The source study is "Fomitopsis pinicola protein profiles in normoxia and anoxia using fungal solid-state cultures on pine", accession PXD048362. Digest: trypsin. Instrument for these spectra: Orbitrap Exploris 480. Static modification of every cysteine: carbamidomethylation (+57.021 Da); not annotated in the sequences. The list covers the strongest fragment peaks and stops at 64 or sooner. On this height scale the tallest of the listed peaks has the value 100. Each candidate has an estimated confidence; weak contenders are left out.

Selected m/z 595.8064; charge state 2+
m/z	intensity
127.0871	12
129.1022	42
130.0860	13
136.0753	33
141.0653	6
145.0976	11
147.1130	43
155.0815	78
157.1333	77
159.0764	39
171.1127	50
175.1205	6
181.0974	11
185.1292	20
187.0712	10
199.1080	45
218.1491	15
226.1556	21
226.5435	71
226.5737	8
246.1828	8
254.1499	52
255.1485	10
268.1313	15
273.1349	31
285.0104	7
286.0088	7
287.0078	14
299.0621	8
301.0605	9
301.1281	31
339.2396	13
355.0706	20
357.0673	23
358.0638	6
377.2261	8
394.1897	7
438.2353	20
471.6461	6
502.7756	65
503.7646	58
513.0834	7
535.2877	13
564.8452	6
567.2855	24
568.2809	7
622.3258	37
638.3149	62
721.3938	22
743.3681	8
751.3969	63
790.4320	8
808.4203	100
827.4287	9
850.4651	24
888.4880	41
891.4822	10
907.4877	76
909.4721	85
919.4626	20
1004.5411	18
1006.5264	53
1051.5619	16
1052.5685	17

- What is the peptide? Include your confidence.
  DAPGVLAEGYAK
Confidence: 99%

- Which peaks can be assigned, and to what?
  {"129.1022": "y1-H2O", "130.0860": "y1-NH3", "136.0753": "immonium Y", "147.1130": "y1", "159.0764": "a2", "187.0712": "b2", "218.1491": "y2", "254.1499": "internal PGV", "438.2353": "y4", "502.7756": "y10²⁺", "535.2877": "b6-H2O", "638.3149": "y6", "751.3969": "y7", "850.4651": "y8", "907.4877": "y9", "1004.5411": "y10"}
Likely co-fragmented peptide: ALPTSVSASMVK [z=2] - b2 185.1292, y2 246.1828, y6 622.3258, y7 721.3938, y8 808.4203, y9 909.4721, y10 1006.5264